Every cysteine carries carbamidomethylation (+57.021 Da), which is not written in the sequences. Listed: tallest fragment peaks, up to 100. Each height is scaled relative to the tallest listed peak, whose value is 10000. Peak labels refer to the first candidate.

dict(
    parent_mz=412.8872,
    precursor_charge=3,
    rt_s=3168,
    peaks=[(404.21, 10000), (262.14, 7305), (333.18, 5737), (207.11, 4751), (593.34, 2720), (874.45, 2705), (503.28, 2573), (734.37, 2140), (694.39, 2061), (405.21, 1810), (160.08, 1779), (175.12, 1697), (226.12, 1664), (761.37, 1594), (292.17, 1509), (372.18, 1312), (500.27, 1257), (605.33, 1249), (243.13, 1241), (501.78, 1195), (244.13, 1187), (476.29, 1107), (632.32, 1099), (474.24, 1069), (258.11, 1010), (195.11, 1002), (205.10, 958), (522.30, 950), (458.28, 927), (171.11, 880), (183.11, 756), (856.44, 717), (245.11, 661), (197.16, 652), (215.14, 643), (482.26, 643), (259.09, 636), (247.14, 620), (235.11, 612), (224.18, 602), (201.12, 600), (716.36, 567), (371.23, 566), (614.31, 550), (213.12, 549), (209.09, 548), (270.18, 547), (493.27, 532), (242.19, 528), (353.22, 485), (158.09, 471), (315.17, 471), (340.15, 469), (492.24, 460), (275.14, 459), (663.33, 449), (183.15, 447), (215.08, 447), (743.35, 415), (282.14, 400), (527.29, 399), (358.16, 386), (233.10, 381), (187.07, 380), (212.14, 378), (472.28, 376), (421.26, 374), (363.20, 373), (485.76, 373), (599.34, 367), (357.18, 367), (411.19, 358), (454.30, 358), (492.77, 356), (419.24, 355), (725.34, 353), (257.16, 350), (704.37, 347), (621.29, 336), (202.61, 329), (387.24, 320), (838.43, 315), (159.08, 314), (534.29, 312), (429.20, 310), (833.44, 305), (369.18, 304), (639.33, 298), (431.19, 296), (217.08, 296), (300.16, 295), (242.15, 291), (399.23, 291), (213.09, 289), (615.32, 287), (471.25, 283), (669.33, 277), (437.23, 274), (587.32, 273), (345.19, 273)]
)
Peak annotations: 159.08 -> internal AD-CO, 171.11 -> internal VA, 187.07 -> internal AD, 202.61 -> y4++, 207.11 -> a2, 215.14 -> internal LE-CO, 235.11 -> b2, 242.15 -> internal VAA, 242.19 -> internal KL, 243.13 -> internal LE, 244.13 -> y2-H2O, 245.11 -> y2-NH3, 258.11 -> internal AAD, 259.09 -> internal EE, 262.14 -> y2, 282.14 -> internal EVA-H2O, 292.17 -> internal YK, 300.16 -> internal EVA, 315.17 -> y3-H2O, 333.18 -> y3, 340.15 -> internal EEV-H2O, 345.19 -> b3-H2O, 353.22 -> internal KLE-H2O, 357.18 -> internal VAAD, 358.16 -> internal EEV, 363.20 -> b3, 371.23 -> internal KLE, 372.18 -> internal LEE, 404.21 -> y4, 429.20 -> internal EEVA, 458.28 -> b4-H2O, 471.25 -> internal LEEV, 476.29 -> b4, 492.77 -> y9-H2O++, 493.27 -> y9-NH3++, 500.27 -> internal KLEE, 501.78 -> y9++, 503.28 -> y5, 534.29 -> internal YKLE, 587.32 -> b5-H2O, 605.33 -> b5, 614.31 -> y6-H2O, 632.32 -> y6, 716.36 -> b6-H2O, 734.37 -> b6, 743.35 -> y7-H2O, 761.37 -> y7, 833.44 -> b7, 856.44 -> y8-H2O, 874.45 -> y8
Best hit: AYKLEEVAADK (0.99)
Mods: none
Monoisotopic mass: 1235.6398 Da
Precursor error: +0.0 ppm
Share of listed intensity explained: 66%
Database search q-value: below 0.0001
Protein match: Indole-3-glycerol phosphate synthase (trpC, Q5LRH7)
Protein positions: 11-21
Organism: Ruegeria pomeroyi
Observed mass: 1235.640 Da
Order not fixed by the main ion series: A1-Y2, D10-K11
Looks chimeric with: MTATFVR, charge 2, m/z 413.22; its peaks: 175.12 -> y1, 233.10 -> b2, 421.26 -> y3, 522.30 -> y4, 593.34 -> y5, 694.39 -> y6

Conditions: Species listed for the study: Alteromonas macleodii and Ruegeria pomeroyi DSS-3. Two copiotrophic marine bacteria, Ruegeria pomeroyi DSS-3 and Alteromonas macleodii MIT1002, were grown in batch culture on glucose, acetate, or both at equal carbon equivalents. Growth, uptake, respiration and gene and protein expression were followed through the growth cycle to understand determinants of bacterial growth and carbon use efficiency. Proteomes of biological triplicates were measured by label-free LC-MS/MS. The sample: strain: DSS-3; material: cells; medium: glucose + acetate. The peptides result from digestion with trypsin. MS instrument: Orbitrap Fusion.